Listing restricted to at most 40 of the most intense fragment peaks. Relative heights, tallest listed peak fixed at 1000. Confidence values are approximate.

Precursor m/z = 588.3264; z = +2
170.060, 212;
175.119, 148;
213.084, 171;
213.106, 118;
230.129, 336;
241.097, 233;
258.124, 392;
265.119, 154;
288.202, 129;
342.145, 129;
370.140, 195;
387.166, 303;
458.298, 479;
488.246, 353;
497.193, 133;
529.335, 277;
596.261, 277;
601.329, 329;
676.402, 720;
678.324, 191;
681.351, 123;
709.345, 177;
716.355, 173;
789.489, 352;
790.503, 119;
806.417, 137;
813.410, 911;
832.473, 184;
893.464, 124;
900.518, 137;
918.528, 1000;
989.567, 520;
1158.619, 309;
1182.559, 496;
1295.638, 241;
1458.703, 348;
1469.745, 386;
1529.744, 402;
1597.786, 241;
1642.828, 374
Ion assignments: 458.298: y4, 529.335: y5 +A, 676.402: y6 +F, 789.489: y7 +L, 918.528: y8 +E, 989.567: y9 +A, 258.124: b2 +WA, 387.166: b3 +E, 900.518: y8-H2O, 230.129: a2
Call: WAELFAPTIK
P(correct): 99%
Modified residues: none | Monoisotopic mass: 1174.6386 Da | Precursor mass error: -0.3 ppm | Explained intensity: 38% | Backbone bonds with an ion: 6 of 9 | Protein: Gamma-glutamyltransferase (NEMVEDRAFT_v1g83635, A7RJD1) | Species: Nematostella vectensis | Precursor neutral mass: 1174.638 Da | Order not fixed by the main ion series: P7-K10

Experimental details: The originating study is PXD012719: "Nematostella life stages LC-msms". The origin of the sample is Nematostella vectensis. The peptides come from proteins digested with trypsin. The measurements were made on Q Exactive. Charge deconvolution was applied to those fragments whose charge was readable.